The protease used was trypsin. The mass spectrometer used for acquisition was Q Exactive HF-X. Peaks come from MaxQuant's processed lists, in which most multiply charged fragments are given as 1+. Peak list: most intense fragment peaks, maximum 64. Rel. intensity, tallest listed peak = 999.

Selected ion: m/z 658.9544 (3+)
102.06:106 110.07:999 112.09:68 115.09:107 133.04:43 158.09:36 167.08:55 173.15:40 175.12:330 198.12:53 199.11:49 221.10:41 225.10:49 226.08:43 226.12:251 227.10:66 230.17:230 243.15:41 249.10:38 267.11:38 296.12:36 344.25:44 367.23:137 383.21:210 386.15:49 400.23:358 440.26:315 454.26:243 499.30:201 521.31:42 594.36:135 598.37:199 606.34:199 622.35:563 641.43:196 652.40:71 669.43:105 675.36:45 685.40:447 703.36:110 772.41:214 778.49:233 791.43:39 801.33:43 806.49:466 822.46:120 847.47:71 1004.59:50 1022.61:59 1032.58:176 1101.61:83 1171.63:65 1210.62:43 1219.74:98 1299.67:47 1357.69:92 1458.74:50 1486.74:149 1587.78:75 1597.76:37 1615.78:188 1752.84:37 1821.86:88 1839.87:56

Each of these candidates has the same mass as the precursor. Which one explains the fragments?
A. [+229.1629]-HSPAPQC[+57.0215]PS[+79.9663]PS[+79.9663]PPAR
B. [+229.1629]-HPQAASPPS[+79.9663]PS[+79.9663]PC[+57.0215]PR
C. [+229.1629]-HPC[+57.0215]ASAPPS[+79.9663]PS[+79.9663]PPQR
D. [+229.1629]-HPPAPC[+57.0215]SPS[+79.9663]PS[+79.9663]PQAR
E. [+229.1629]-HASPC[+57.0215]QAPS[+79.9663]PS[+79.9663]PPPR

Answer: A
Count of matched b and y ions: 6 for A, 2 for B, 3 for C, 3 for D and 3 for E.

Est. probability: 0.99
Peak identities: 110.07 (imm H), 112.09 (imm R-NH3), 133.04 (imm C(cam)), 158.09 (y1-NH3), 175.12 (y1), 230.17 (tag ion), 367.23 (b1), 386.15 (int PQC[+57.0215]), 440.26 (y4), 454.26 (b2), 594.36 (a4), 606.34 (y6-H3PO4), 622.35 (b4), 847.47 (b6)